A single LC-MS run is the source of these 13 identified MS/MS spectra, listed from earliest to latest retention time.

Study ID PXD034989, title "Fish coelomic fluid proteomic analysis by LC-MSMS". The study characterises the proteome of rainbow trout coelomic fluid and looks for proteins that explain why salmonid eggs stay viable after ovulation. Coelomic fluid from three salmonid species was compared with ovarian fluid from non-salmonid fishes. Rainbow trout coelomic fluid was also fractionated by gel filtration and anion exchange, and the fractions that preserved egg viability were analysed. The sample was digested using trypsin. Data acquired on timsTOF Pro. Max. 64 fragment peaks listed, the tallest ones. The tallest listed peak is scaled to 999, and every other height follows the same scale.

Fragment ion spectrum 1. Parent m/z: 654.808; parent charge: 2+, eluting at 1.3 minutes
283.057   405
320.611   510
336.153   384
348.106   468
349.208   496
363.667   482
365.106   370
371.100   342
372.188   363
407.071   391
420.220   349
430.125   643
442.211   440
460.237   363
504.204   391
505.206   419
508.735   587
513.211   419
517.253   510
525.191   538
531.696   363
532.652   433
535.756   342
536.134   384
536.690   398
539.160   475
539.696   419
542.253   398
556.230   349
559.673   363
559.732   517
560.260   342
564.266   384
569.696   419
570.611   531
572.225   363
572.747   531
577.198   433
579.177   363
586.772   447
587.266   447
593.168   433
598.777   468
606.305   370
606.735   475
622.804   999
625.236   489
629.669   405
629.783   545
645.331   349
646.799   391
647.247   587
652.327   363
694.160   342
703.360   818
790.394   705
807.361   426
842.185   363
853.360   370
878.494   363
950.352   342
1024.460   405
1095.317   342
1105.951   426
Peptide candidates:
1. VGGASM(+15.99)SPGAETTK (prob. 90%)
Fragment annotation: 703.360 y7 | 790.394 y8 | 349.208 y3 | 1024.460 y10 | 542.253 b7-64 | 606.305 y6 | 372.188 b5 | 460.237 y4-18

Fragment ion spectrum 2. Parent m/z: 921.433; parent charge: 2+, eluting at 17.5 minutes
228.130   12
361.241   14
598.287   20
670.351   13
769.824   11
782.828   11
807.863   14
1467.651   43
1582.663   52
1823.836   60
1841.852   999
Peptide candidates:
1. LNFSHGSHEYHGDTIK (prob. 90%)
Fragment annotation: 1841.852 parent | 1582.663 b14 | 1467.651 y13 | 361.241 y3 | 807.863 y14^2+ | 670.351 y6 | 228.130 b2 | 782.828 b14-18^2+

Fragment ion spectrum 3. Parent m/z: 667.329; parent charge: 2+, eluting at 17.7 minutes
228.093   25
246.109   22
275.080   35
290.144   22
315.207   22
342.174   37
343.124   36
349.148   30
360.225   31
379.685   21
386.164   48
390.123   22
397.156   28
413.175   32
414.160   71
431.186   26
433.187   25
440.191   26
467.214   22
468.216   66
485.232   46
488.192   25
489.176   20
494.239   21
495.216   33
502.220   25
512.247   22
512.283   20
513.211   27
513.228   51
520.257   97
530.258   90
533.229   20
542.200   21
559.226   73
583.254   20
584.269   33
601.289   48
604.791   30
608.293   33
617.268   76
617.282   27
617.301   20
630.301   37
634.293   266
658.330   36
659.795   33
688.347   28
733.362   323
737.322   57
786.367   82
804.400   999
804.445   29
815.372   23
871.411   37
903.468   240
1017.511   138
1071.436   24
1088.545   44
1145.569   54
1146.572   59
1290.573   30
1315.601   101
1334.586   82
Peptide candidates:
1. TSGANVAVNC(+57.02)NVK (prob. 99%)
Source protein: Phospholipid transfer protein (pltp, A0A6P6PK12)
Fragment annotation: 804.400 y7 | 733.362 y6 | 634.293 y5 | 903.468 y8 | 1017.511 y9 | 520.257 y4 | 530.258 b6 | 617.268 y5-17 | 414.160 b5-17 | 1146.572 y11 13C | 1145.569 y11 | 513.228 b6-17 | 601.289 b7 | 1088.545 y10 | 342.174 int. GANV | 658.330 parent-18^2+ | 275.080 int. NC(+57.02) | 584.269 b7-17 | 608.293 y12-17^2+ | 413.175 b5-18 | 360.225 y3 | 431.186 b5 | 228.093 b3-18 | 488.192 int. VNC(+57.02)N | 1071.436 b11-17 | 246.109 b3 | 512.247 b6-18

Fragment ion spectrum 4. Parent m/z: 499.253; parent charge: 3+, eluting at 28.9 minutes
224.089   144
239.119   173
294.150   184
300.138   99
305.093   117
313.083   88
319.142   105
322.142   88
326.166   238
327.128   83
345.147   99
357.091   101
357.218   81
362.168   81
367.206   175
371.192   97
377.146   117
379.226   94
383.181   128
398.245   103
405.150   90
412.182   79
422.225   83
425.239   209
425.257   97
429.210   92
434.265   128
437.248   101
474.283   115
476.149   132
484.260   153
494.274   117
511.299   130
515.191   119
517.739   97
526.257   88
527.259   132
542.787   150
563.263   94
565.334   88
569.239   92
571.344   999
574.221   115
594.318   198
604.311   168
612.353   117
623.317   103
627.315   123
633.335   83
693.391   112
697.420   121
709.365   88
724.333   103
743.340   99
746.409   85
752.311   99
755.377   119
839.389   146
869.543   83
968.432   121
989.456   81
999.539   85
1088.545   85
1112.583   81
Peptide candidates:
1. TYMTDQGKPDLVK (prob. 90%)
Source protein: Serotransferrin (LOC113115492, A0A6P6R004)
Fragment annotation: 571.344 y5 | 474.283 y4 | 569.239 b10^2+ | 999.539 y9

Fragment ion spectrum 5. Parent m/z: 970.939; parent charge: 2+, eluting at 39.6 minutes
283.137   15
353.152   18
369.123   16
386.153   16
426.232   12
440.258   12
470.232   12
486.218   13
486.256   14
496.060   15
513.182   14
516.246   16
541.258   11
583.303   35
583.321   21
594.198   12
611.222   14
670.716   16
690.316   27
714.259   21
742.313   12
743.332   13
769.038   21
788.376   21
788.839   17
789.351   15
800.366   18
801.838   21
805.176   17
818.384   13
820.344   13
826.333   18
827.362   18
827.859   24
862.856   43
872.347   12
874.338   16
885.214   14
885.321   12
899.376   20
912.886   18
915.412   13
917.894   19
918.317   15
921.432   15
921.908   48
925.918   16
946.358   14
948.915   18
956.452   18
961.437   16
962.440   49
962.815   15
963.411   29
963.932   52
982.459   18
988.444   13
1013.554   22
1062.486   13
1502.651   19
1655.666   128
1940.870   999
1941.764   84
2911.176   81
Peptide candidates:
1. SPGEVWNGSARGC(+57.02)C(+57.02)LYK (prob. 90%)
Source protein: Otogelin like (otogl, A0A8D0CNL8)
Fragment annotation: 1940.870 parent | 962.440 parent-17^2+ | 353.152 b4-18 | 956.452 y7 | 827.362 b8 | 743.332 y5 | 470.232 b5

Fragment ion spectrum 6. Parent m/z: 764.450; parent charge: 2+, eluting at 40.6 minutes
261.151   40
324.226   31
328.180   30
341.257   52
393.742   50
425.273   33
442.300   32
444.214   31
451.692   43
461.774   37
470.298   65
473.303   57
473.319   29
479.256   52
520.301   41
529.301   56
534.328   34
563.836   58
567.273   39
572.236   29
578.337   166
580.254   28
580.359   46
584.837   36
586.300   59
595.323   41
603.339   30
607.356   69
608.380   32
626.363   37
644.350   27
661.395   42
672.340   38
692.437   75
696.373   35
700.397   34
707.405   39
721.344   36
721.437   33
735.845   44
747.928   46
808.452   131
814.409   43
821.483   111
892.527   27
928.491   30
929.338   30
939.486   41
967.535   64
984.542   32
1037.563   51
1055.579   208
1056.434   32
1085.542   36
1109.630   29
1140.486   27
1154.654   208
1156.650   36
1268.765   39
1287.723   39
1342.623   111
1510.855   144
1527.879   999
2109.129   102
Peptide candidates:
1. KLVEHLTYAVLNK (prob. 99%)
Source protein: Complement C3-like (LOC113065133, A0A6P6M5W1)
Fragment annotation: 1527.879 parent | 1154.654 b10 | 1055.579 b9 | 808.452 y7 | 821.483 b7 | 607.356 b5 | 470.298 b4 | 967.535 b8-17 | 473.303 y4 | 341.257 b3 | 479.256 int. LVEH | 1037.563 b9-18 | 261.151 y2 | 707.405 y6 | 700.397 y12^2+ | 442.300 a4 | 984.542 b8 | 324.226 b3-17

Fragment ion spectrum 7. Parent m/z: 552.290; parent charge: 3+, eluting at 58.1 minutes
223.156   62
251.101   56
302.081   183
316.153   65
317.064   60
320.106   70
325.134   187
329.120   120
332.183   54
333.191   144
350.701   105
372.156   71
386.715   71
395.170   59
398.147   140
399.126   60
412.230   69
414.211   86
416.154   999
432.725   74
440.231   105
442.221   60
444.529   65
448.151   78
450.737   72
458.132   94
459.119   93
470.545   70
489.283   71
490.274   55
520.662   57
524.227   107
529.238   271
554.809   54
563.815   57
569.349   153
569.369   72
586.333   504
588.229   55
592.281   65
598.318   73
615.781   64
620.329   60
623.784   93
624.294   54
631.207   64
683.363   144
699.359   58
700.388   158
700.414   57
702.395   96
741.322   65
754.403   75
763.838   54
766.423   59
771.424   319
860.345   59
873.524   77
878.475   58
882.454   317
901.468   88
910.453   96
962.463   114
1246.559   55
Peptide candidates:
1. DYHIPDISKPGVWK (prob. 90%)
Fragment annotation: 416.154 b3 | 586.333 y5 | 529.238 b4 | 333.191 y2 | 398.147 b3-18 | 440.231 int. PGVW | 414.211 int. YHI | 489.283 y4 | 741.322 b6 | 563.815 y10^2+ | 251.101 a2 | 554.809 y10-18^2+

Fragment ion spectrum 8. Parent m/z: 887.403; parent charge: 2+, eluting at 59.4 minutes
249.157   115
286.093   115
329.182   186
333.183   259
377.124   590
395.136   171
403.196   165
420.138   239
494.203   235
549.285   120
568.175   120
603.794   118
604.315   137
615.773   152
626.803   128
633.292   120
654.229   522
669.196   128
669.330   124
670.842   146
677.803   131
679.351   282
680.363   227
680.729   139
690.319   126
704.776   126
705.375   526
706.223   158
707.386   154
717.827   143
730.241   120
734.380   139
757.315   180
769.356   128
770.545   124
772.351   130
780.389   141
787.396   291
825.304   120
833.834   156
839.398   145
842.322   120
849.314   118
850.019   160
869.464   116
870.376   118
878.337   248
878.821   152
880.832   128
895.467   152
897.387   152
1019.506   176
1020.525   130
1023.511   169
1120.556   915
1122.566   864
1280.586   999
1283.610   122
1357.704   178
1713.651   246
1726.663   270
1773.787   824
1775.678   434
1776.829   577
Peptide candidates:
1. FSC(+57.02)VC(+57.02)PEGYELVGTR (prob. 90%)
Fragment annotation: 1280.586 y11 | 1120.556 y10 | 1773.787 parent | 377.124 b3-18 | 654.229 b5 | 333.183 y3 | 494.203 b4 | 395.136 b3 | 1023.511 y9

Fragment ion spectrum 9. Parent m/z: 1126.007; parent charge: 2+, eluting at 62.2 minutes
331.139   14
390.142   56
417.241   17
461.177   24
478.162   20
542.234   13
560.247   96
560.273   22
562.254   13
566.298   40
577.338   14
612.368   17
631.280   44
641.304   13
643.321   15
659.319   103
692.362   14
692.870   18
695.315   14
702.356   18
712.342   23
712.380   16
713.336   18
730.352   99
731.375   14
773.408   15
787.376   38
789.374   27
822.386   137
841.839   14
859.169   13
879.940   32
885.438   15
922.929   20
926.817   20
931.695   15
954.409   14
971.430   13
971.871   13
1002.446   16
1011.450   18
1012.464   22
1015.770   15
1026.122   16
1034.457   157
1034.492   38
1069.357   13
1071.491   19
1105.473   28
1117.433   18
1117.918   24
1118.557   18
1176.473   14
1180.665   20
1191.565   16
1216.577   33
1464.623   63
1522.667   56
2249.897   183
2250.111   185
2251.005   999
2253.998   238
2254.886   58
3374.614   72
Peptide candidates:
1. TQC(+57.02)AVVAGPDAFPDPC(+57.02)PGTYK (prob. 90%)
Fragment annotation: 2251.005 parent | 1034.457 y9 | 822.386 y7 | 659.319 b6 | 730.352 b7 | 560.247 b5 | 1464.623 y13 | 390.142 b3 | 787.376 b8 | 461.177 b4 | 712.342 b7-18 | 922.929 y18-17^2+ | 713.336 b7-17 | 1011.450 y19^2+ | 702.356 a7 | 1002.446 y19-18^2+ | 331.139 int. C(+57.02)AV | 542.234 b5-18 | 641.304 b6-18

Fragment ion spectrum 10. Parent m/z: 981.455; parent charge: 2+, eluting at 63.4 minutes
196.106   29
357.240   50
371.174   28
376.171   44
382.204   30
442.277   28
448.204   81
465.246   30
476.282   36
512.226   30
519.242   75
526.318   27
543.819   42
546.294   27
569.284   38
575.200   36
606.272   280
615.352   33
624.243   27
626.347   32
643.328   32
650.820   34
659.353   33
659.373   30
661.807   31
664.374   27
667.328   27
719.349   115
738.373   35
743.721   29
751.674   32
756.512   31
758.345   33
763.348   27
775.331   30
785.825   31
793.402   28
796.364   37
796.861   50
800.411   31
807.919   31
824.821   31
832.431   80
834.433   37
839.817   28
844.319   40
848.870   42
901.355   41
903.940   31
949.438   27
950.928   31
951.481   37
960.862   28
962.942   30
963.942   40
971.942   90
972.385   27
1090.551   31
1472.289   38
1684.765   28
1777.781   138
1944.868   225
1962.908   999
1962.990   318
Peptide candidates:
1. ALWC(+57.02)NNDQQILSAADDK (prob. 90%)
Fragment annotation: 606.272 y6 | 1777.781 y15 | 719.349 y7 | 448.204 y4 | 832.431 y8 | 519.242 y5 | 796.861 y14^2+ 13C | 796.364 y14^2+

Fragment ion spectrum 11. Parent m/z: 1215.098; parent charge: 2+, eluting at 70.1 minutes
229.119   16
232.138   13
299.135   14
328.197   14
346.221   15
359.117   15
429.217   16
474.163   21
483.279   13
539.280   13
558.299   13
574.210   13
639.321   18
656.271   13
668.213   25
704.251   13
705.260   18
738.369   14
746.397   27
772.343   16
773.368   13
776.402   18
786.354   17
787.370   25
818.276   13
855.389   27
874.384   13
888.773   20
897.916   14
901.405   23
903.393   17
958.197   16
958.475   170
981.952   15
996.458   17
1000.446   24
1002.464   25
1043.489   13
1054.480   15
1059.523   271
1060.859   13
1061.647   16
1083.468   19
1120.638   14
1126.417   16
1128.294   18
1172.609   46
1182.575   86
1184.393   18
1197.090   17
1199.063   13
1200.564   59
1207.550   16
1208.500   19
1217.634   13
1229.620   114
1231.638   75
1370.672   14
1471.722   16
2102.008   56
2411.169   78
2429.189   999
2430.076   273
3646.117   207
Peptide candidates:
1. VVETQDNDVTVGITPDAGC(+57.02)IIGR (prob. 90%)
Source protein: protein-glutamine gamma-glutamyltransferase (LOC113042740, A0A6P6JAX4)
Fragment annotation: 2429.189 parent | 1059.523 y10 | 958.475 y9 | 1229.620 y12 | 1182.575 b11-18 | 1200.564 b11 | 2102.008 y20 | 1172.609 y11 | 746.397 y7 | 1000.446 b9 | 901.405 b8 | 786.354 b7 | 1471.722 b14 | 328.197 y3-17 | 1370.672 b13 | 539.280 b5-18 | 232.138 y2

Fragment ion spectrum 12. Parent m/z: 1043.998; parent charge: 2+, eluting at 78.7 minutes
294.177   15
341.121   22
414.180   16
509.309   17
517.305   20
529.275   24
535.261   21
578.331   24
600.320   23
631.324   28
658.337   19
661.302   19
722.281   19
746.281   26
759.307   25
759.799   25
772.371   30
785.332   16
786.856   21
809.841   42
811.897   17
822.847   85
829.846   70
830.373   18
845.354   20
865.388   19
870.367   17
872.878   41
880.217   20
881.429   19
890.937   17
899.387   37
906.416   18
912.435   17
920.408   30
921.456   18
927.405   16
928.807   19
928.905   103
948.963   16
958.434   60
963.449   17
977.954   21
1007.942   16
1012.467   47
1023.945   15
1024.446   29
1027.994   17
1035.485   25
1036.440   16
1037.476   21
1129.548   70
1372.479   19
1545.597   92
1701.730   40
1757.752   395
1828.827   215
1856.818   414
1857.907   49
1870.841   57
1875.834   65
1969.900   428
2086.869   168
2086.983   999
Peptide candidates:
1. IVVGC(+57.02)AGDWPTHYDEGVIV (prob. 90%)
Source protein: Ribonuclease-like 3 (LOC113078194, A0A6P6NCP5)
Fragment annotation: 2086.983 parent | 1969.900 b18 | 1856.818 b17 | 1757.752 b16 | 1828.827 a17 | 928.905 b17^2+ | 1129.548 y10 | 958.434 b9 | 772.371 b8 | 631.324 y6 | 1035.485 parent-17^2+ | 529.275 b5 | 600.320 b6 | 1037.476 b10-18 | 870.367 b16-18^2+

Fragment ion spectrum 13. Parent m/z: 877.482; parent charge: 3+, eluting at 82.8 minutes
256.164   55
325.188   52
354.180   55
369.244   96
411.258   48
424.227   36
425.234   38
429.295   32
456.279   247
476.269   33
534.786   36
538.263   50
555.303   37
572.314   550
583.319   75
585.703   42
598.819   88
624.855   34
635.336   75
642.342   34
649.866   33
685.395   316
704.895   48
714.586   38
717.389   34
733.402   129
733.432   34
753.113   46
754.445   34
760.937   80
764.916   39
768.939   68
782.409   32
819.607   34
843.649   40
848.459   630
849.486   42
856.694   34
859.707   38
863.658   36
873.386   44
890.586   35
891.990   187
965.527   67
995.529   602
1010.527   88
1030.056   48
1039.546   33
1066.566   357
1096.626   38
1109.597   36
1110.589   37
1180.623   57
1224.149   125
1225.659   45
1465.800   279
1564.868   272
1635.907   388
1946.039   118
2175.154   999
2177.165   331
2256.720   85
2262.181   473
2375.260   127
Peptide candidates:
1. ALALSPPAKPLGYEGVAFYLPTAQR (prob. 90%)
Source protein: Vitellogenin 3, phosvitinless (vtg3, A0A6P6KWK8)
Fragment annotation: 2175.154 y20 | 848.459 y7 | 995.529 y8 | 572.314 y5 | 2262.181 y21 | 1635.907 b17 | 1066.566 y9 | 685.395 y6 | 1465.800 b15 | 1564.868 b16 | 456.279 b5 | 891.990 b18^2+ | 733.402 b15^2+ | 2375.260 y22 | 1946.039 b19 | 369.244 b4 | 583.319 y10^2+ | 256.164 b3 | 704.895 b14^2+ | 1030.056 b20^2+ | 1039.546 y19^2+